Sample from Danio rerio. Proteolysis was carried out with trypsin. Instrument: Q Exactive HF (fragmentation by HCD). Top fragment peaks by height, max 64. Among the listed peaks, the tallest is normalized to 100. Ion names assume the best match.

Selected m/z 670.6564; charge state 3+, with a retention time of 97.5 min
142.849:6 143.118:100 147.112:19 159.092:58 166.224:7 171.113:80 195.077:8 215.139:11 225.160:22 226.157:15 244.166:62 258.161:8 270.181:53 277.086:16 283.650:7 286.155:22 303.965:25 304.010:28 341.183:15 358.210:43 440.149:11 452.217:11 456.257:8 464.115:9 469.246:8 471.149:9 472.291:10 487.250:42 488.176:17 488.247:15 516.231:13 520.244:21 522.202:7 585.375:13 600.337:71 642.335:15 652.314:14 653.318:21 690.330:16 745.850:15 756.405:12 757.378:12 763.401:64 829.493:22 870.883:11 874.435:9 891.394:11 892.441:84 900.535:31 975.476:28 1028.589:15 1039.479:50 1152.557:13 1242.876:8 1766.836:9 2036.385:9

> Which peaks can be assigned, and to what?
a2 = 143.118; y1 = 147.112; W immonium = 159.092; b2 = 171.113; TL internal = 215.139; y2-H2O = 226.157; y2 = 244.166; VW-CO internal = 258.161; b3 = 270.181; M(ox)E internal = 277.086; VW internal = 286.155; y3-NH3 = 341.183; y3 = 358.210; M(ox)EY internal = 440.149; b4 = 456.257; y4-H2O = 469.246; y4 = 487.250; WGED internal = 488.176; y8++ = 520.244; y5 = 600.337; b6 = 642.335; y6 = 763.401; y14++ = 870.883; y7-H2O = 874.435; y7 = 892.441; y8-CH4SO = 975.476; y8 = 1039.479; y9 = 1152.557

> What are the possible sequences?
{"GIVWGEDTLM(ox)EYLENPK": "99%"}

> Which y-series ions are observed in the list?
y1, y2, y3, y4, y5, y6, y7, y8, y9 and y14.

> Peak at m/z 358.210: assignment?
The ion y3 accounts for m/z 358.210: the last 3 residues (NPK), charge 1+.